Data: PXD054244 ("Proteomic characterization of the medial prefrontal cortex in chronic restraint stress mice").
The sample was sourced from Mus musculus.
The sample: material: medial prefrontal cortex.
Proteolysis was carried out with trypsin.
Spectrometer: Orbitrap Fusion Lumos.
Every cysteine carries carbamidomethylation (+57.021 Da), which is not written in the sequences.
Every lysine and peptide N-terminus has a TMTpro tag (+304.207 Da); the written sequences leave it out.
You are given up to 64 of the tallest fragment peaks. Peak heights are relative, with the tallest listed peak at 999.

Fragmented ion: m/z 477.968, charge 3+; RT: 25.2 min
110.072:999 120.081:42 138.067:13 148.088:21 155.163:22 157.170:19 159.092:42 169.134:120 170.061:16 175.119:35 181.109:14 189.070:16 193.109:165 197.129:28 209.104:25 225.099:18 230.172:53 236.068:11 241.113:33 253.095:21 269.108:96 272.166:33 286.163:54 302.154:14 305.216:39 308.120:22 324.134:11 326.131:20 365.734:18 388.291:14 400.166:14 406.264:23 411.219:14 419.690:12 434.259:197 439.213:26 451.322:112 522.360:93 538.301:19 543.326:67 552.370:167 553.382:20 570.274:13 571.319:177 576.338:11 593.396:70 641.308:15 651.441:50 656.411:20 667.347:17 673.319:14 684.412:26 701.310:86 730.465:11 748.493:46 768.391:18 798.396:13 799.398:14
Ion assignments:
451.32  y1
552.37  y2
651.44  y3
748.49  y4
434.26  b1
571.32  b2
286.16  b2^2
406.26  a1
543.33  a2
656.41  a3
169.13  internal PV-CO
197.13  internal PV
110.07  immonium H
305.22  intact tag
Putative IDs:
- EHLPVTK | 99%
Modified residues: only the fixed ones | Share of listed intensity explained: 62% | Protein match: Contactin-associated protein-like 4 (Cntnap4, Q99P47) | Organism: Mus musculus | Residues whose order the peaks leave open: none